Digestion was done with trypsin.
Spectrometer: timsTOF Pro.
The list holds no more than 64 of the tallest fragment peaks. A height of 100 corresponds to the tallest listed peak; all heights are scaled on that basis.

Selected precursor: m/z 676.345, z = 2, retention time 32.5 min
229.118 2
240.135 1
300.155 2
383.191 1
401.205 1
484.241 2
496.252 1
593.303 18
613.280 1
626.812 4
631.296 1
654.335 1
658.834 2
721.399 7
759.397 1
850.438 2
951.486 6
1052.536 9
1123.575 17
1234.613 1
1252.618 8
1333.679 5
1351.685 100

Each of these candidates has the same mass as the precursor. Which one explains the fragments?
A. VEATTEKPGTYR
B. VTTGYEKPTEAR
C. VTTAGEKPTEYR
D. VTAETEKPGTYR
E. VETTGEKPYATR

The answer is A.

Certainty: 99%
Peak annotations:
prec: 1351.685
y5: 593.303
y10: 1123.575
y9: 1052.536
y11: 1252.618
y6: 721.399
y8: 951.486
y11^2: 626.812
b2: 229.118
b5-H2O: 484.241
y7: 850.438
b3: 300.155
b4-H2O: 383.191
y4: 496.252
b6-H2O: 613.280
b7: 759.397
y11-H2O: 1234.613
b6: 631.296
b4: 401.205